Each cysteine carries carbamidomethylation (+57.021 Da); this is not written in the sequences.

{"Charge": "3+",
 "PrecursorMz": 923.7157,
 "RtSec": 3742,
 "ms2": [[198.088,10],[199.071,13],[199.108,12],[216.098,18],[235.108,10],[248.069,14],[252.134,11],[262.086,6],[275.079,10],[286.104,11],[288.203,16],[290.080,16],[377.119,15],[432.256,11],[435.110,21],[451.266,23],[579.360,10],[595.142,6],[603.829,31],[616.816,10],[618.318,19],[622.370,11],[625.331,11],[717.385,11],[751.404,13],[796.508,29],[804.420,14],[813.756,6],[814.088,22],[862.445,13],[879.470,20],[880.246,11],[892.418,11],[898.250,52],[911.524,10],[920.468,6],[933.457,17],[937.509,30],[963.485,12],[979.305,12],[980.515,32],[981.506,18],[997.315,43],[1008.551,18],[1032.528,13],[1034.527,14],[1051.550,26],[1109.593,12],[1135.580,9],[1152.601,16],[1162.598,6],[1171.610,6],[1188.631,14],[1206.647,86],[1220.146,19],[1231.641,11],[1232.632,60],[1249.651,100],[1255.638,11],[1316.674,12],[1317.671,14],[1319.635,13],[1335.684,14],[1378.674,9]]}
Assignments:
  288.203 y2 +LR
  451.266 y3 +Y
  622.370 y4 +K[+43.0058]
  751.404 y5 +E
  879.470 y6 +Q
  980.515 y7 +T
  1051.550 y8 +A
  1152.601 y9 +T
  1249.651 y10 +P
  625.331 y10^2+
  275.079 b3 +CGG
  435.110 b4 +C
  595.142 b5 +C
  898.250 b8 +TSD
  997.315 b9 +V
  862.445 y6-NH3
  963.485 y7-NH3
  1034.527 y8-NH3
  1135.580 y9-NH3
  1231.641 y10-H2O
  1232.632 y10-NH3
  616.816 y10-NH3^2+
  880.246 b8-H2O
  979.305 b9-H2O
  199.108 PT internal
  235.108 FS internal
  248.069 SC internal
  262.086 CT internal
  290.080 CE internal
Peptide matches: {"CGGCCTSDVFSCEPTATQEK[+43.0058]YLR": 0.90}
Mods: carbamylation on K20; Chemical formula: C111H173N33O42S4; Theoretical neutral mass: 2768.1299 Da; Error: -1.7 ppm; Share of listed intensity explained: 52%; Cleavages seen: 14 of 22; Species: Dreissena polymorpha; Measured neutral mass: 2768.125 Da

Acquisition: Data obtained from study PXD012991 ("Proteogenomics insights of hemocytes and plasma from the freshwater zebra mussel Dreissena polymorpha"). Material from Dreissena polymorpha was analysed. enzyme=trypsin. MS used: Q Exactive.